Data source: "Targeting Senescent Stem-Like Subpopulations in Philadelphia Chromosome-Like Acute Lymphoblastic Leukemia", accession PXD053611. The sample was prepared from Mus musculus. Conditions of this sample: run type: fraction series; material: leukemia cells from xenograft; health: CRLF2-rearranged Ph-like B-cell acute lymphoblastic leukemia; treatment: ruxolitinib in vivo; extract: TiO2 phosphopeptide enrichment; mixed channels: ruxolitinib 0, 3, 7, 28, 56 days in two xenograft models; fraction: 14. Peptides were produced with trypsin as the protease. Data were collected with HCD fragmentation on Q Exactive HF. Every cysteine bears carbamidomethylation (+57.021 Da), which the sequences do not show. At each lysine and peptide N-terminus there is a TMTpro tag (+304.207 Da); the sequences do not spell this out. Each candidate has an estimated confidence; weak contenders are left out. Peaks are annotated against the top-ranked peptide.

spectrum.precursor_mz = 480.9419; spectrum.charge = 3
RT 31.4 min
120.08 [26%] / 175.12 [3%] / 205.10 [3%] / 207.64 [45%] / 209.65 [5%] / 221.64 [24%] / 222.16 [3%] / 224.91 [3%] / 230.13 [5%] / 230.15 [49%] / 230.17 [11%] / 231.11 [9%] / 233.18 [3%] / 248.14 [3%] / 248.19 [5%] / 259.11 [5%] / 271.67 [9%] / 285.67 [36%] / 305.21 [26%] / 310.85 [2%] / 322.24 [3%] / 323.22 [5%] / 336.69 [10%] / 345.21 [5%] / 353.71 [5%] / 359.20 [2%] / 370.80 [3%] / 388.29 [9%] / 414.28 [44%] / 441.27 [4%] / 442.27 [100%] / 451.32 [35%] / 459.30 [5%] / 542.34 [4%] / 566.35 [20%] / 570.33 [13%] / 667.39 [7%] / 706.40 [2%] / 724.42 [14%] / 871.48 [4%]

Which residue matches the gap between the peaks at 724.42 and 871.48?
The gap amounts to 147.06; the matching residue is phenylalanine (F) at residue mass 147.07.

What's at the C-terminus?
Lysine [K].

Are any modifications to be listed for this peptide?
None.

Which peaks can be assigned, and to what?
| m/z | ion |
|---|---|
| 451.32 | y1 |
| 566.35 | y2 |
| 667.39 | y3 |
| 724.42 | y4 |
| 871.48 | y5 |
| 442.27 | b1 |
| 221.64 | b1^2+ |
| 570.33 | b2 |
| 285.67 | b2^2+ |
| 359.20 | b3^2+ |
| 706.40 | y4-18 |
| 353.71 | y4-18^2+ |
| 414.28 | a1 |
| 542.34 | a2 |
| 205.10 | internal-FG |
| 120.08 | Imm-F |
| 305.21 | whole tag |

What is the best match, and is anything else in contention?
HQFGTDK
Posterior probability: 0.99
Next best: none in contention

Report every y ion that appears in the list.
y1, y2, y3, y4 and y5.

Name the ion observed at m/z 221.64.
Peak m/z 221.64 -> b1^2+: the first residue (H), charge 2+.

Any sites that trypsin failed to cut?
Zero missed sites.

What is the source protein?
SR-related and CTD-associated factor 4 (Scaf4, Q7TSH6), residues 75 to 81.